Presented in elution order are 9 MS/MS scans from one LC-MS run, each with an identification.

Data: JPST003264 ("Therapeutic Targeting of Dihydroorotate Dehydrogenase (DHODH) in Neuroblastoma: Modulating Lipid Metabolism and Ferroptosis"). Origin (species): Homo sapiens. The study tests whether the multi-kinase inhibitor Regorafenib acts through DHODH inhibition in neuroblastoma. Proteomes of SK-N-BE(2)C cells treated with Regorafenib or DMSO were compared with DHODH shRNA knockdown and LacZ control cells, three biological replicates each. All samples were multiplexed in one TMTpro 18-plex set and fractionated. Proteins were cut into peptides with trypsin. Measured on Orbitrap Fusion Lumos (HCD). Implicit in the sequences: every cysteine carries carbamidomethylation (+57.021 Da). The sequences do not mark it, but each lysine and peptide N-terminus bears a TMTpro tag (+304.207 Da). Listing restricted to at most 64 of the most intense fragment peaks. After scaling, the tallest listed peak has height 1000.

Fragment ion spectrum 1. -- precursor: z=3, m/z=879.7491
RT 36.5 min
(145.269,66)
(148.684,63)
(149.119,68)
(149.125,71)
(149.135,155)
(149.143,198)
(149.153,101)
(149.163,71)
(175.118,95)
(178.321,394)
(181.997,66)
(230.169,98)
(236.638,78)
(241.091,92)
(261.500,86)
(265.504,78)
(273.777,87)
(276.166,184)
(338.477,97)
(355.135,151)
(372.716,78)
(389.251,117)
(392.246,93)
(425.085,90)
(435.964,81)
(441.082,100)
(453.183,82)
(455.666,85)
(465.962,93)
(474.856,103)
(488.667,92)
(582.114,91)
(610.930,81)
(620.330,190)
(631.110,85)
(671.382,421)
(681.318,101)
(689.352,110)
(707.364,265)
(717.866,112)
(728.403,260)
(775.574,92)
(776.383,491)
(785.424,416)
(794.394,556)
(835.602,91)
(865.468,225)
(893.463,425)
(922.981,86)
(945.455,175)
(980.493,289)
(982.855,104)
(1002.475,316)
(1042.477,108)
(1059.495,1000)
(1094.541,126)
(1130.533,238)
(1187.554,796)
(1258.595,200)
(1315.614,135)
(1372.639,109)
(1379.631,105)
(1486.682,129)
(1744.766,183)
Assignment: SGGGGSSVSGGGGGGGAGAGGCGGPGGALTR
Assignment confidence: high, 99%
Precursor error: -1.0 ppm; Backbone bonds with an ion: 22 of 30; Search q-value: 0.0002; Protein: MPN domain-containing protein (MPND, Q8N594); Protein positions: 42-72; Organism: Homo sapiens
Ions assigned:
175.118  y1
276.166  y2
389.251  y3
392.246  b1
620.330  b5
671.382  y7
689.352  b6-18
707.364  b6
728.403  y8
776.383  b7-18
785.424  y9
794.394  b7
865.468  a8
893.463  b8
945.455  y10
980.493  b9
1002.475  y11
1042.477  y12-17
1059.495  y12
1094.541  b11
1130.533  y13
1187.554  y14
1258.595  y15
1315.614  y16
1372.639  y17
1379.631  b16
1486.682  y19
1744.766  y23

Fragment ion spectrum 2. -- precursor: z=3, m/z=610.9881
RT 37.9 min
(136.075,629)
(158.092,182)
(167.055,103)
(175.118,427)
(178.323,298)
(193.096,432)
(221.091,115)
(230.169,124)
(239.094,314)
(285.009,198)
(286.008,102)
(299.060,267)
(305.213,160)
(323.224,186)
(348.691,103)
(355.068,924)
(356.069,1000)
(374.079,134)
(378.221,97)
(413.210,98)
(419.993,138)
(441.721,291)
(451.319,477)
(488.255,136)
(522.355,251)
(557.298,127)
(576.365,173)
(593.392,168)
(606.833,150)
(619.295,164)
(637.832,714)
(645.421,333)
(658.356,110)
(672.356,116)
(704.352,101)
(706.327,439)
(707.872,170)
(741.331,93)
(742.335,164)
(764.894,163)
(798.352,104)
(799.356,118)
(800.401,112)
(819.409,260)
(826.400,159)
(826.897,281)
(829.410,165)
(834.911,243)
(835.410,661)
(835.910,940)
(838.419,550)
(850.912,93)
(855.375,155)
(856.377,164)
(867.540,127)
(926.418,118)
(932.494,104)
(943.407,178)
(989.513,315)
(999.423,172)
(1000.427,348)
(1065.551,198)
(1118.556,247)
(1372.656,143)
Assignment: HDREGLLSMANAGR
Assignment confidence: high, 99%
Precursor error: -3.6 ppm; Backbone bonds with an ion: 11 of 13; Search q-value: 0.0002; Protein: Peptidyl-prolyl cis-trans isomerase D (PPID, Q08752); Protein positions: 112-125; Organism: Homo sapiens
Ions assigned:
158.092  y1-17
175.118  y1
305.213  cleaved tag
348.691  b3-17^2
413.210  b4-17^2
441.721  b5-17^2
488.255  y5
557.298  b2
606.833  b8^2
619.295  y6
637.832  y12^2
672.356  b9^2
706.327  y7
707.872  b10^2
764.894  b11^2
819.409  y8
932.494  y9
989.513  y10
1118.556  y11
1372.656  y13-17

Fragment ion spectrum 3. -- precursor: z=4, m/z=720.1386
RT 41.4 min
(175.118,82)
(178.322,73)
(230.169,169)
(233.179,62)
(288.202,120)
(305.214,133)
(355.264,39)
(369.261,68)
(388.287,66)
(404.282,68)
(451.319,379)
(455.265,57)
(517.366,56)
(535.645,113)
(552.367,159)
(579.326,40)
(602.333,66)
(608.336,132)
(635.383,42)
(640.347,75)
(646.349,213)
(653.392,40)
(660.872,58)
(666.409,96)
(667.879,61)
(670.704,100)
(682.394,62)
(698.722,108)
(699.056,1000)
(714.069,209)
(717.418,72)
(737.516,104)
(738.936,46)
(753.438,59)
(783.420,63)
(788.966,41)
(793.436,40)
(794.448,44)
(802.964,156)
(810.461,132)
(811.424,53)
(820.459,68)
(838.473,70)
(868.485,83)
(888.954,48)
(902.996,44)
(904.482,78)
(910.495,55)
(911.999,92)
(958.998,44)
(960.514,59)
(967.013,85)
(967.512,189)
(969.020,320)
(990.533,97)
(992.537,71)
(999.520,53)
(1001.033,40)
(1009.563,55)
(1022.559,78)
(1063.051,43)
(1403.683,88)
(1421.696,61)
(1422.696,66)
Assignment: KPDREEIQMSNMGSNTK
Assignment confidence: high, 99%
Precursor error: -1.8 ppm; Backbone bonds with an ion: 12 of 16; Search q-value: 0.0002; Protein: Catenin delta-1 (CTNND1, O60716); Protein positions: 882-898; Organism: Homo sapiens
Ions assigned:
305.214  cleaved tag
369.261  b1^2
451.319  y1
455.265  b6^3
535.645  b8^3
552.367  y2
579.326  b9^3
608.336  b10^3
646.349  b11^3
666.409  y3
682.394  b6^2
737.516  b1
738.936  b7^2
753.438  y4
793.436  y5-17
794.448  b8-17^2
802.964  b8^2
810.461  y5
868.485  b9^2
902.996  b10-18^2
911.999  b10^2
960.514  b11-17^2
969.020  b11^2
1063.051  b13^2

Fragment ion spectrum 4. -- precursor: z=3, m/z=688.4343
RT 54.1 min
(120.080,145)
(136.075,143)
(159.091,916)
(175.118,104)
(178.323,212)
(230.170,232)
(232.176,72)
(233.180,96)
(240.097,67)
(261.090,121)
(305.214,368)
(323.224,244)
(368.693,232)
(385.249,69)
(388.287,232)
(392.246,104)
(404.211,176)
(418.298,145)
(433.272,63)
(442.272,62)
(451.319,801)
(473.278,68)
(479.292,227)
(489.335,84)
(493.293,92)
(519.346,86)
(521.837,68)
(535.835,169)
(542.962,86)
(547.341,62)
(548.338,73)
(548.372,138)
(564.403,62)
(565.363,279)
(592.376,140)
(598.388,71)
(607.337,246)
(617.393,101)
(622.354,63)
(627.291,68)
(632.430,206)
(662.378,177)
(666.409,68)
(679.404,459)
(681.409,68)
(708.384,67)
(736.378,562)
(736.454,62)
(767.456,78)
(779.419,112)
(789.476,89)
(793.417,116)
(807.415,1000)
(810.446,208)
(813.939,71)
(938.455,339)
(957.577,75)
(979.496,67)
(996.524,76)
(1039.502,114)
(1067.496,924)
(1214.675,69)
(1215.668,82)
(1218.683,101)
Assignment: RSPALQILLTNTK
Assignment confidence: fairly high, 90%
Precursor error: +2.5 ppm; Backbone bonds with an ion: 6 of 12; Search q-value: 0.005; Protein: Mevalonate kinase (MVK, Q03426); Protein positions: 226-238; Organism: Homo sapiens
Ions assigned:
305.214  cleaved tag
451.319  y1
479.292  b6^2
535.835  b7^2
592.376  b8^2
666.409  y3
767.456  y4
957.577  b6

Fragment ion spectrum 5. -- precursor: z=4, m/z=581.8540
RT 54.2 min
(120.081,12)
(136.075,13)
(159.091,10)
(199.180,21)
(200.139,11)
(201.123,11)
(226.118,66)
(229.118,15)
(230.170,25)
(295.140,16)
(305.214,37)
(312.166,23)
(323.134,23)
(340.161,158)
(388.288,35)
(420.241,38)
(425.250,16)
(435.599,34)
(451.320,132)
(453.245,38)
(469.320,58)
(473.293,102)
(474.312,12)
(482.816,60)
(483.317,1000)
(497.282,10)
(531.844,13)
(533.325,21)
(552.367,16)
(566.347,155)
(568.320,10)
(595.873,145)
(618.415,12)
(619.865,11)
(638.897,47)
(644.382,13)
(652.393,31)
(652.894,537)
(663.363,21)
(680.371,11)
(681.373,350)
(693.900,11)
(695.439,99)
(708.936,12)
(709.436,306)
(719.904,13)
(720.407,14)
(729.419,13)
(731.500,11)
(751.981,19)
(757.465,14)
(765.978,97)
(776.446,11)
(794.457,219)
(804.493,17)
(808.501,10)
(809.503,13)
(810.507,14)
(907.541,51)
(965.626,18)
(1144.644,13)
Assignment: DLKPQNLLIDDK
Assignment confidence: high, 99%
Precursor error: -2.7 ppm; Backbone bonds with an ion: 11 of 11; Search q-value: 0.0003; Protein: Cyclin-dependent kinase 1 (CDK1, P06493); Protein positions: 128-139; Organism: Homo sapiens
Ions assigned:
201.123  internal-ID-28
226.118  internal-PQ
229.118  internal-ID
305.214  cleaved tag
340.161  internal-PQN
420.241  b1
451.320  y1
453.245  internal-PQNL
474.312  b3-18^2
483.317  b3^2
531.844  b4^2
533.325  b2
566.347  y2
595.873  b5^2
644.382  b6-17^2
652.894  b6^2
663.363  y3-18
681.373  y3
709.436  b7^2
757.465  b8-17^2
765.978  b8^2
776.446  y4-18
794.457  y4
907.541  y5
965.626  b3

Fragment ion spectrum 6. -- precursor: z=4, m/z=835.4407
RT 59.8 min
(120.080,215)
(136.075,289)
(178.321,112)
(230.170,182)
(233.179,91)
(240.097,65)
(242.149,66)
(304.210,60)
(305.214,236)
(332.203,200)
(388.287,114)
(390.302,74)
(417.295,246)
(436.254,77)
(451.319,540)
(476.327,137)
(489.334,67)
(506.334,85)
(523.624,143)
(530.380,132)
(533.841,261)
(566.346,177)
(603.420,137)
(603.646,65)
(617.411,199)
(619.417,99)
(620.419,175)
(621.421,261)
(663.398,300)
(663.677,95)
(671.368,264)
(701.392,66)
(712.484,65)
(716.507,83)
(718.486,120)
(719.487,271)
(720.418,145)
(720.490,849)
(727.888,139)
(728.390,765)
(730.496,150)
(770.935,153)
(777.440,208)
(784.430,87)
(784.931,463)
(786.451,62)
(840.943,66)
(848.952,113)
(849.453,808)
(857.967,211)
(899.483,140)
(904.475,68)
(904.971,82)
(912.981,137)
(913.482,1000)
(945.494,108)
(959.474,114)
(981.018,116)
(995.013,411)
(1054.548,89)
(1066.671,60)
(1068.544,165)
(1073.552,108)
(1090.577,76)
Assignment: TKIDCDNLEQYFIQQGGGPDK
Assignment confidence: high, 99%
Precursor error: -2.9 ppm; Backbone bonds with an ion: 15 of 20; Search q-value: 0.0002; Protein: ATP-dependent RNA helicase DDX1 (DDX1, Q92499); Protein positions: 515-535; Organism: Homo sapiens
Ions assigned:
120.080  immonium F
136.075  immonium Y
242.149  internal-IQ
305.214  cleaved tag
332.203  y3^2
451.319  y1
476.327  b3^2
533.841  b4^2
566.346  y2
663.398  y3
671.368  b6^2
720.418  y4
728.390  b7^2
777.440  y5
784.931  b8^2
840.943  b9-17^2
849.453  b9^2
904.475  b10-18^2
904.971  b10-17^2
913.482  b10^2
945.494  y7-17
995.013  b11^2
1066.671  b4
1068.544  b12^2
1073.552  y8-17
1090.577  y8

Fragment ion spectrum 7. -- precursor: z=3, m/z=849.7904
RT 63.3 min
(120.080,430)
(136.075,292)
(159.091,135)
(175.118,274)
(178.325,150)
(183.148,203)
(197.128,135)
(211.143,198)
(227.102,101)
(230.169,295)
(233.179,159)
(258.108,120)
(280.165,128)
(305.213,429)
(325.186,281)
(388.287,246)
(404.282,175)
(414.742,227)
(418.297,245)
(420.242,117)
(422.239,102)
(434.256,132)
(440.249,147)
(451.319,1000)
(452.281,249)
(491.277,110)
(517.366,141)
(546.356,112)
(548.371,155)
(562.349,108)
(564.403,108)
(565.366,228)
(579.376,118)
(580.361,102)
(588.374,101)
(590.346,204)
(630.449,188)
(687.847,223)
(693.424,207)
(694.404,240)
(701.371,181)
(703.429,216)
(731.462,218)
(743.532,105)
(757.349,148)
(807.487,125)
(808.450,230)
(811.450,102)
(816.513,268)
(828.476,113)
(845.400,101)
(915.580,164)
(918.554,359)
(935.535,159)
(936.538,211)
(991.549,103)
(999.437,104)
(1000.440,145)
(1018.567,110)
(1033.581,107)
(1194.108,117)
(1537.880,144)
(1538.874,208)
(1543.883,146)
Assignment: LVILDEADAMTQDAQNALRR
Assignment confidence: fairly high, 90%
Precursor error: +1.8 ppm; Backbone bonds with an ion: 8 of 19; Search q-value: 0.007; Protein: Replication factor C subunit 5 (RFC5, P40937); Protein positions: 121-140; Organism: Homo sapiens
Ions assigned:
175.118  y1
305.213  cleaved tag
414.742  y7^2
418.297  b1
517.366  b2
630.449  b3
687.847  y12^2
743.532  b4
811.450  y7-17
828.476  y7
845.400  y15^2

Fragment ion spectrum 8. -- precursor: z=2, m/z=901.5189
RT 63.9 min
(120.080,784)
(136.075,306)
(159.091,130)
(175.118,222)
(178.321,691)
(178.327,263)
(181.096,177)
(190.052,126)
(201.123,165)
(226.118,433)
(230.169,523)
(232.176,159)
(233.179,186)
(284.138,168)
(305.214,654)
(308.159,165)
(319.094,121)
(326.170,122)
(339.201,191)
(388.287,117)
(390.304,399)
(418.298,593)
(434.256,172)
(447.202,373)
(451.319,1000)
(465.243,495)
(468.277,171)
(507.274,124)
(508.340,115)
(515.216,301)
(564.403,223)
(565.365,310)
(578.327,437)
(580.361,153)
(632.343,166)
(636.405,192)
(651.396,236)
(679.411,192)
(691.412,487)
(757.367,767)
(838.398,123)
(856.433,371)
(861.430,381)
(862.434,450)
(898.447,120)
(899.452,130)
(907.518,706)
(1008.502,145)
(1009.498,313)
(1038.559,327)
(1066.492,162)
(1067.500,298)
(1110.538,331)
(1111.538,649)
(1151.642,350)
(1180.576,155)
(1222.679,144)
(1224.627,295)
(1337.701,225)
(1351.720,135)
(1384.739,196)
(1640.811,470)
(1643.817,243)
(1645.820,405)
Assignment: IFGGLDMLAEK
Assignment confidence: high, 99%
Precursor error: -4.0 ppm; Backbone bonds with an ion: 8 of 10; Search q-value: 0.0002; Protein: Acidic leucine-rich nuclear phosphoprotein 32 family member B (ANP32B, Q92688); Protein positions: 76-86; Organism: Homo sapiens
Ions assigned:
120.080  immonium F
305.214  cleaved tag
390.304  a1
418.298  b1
451.319  y1
565.365  b2
580.361  y2
651.396  y3
679.411  b4
907.518  b6
1038.559  b7
1151.642  b8
1222.679  b9
1351.720  b10
1384.739  y10

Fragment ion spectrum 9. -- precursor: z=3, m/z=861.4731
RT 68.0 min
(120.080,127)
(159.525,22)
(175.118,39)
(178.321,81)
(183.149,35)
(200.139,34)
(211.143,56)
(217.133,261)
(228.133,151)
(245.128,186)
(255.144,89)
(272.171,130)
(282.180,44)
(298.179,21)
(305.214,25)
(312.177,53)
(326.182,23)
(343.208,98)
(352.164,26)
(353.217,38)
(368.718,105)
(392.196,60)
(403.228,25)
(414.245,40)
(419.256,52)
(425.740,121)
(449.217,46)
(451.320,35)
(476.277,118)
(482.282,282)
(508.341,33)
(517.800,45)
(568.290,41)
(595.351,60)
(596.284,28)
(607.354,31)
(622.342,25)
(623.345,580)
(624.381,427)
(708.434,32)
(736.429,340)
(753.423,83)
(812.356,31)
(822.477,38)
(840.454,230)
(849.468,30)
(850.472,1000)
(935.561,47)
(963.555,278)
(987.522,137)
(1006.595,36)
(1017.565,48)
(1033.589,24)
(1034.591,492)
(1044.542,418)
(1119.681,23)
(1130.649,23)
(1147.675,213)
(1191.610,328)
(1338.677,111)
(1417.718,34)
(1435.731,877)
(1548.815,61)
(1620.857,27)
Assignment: NGFLNLALPFFGFSEPLAAPR
Assignment confidence: high, 99%
Precursor error: -1.7 ppm; Backbone bonds with an ion: 19 of 20; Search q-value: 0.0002; Protein: Ubiquitin-like modifier-activating enzyme 1 (UBA1, P22314); Protein positions: 924-944; Organism: Homo sapiens
Ions assigned:
120.080  immonium F
175.118  y1
183.149  internal-LP-28
200.139  internal-LN-28
211.143  internal-LP
217.133  internal-PF-28
228.133  internal-LN
245.128  internal-PF
255.144  y2-17
272.171  y2
282.180  internal-ALP
305.214  cleaved tag
326.182  y3-17
343.208  y3
352.164  internal-FFG
353.217  internal-PLAA
392.196  internal-PFF
414.245  y4
419.256  b1
449.217  internal-PFFG
476.277  b2
595.351  a3
596.284  internal-PFFGF
607.354  y6-17
623.345  b3
624.381  y6
708.434  a4
736.429  b4
753.423  y7
822.477  a5
840.454  y8
850.472  b5
935.561  a6
963.555  b6
987.522  y9
1006.595  a7
1017.565  b7-17
1034.591  b7
1044.542  y10
1119.681  a8
1130.649  b8-17
1147.675  b8
1191.610  y11
1338.677  y12
1417.718  y13-18
1435.731  y13
1548.815  y14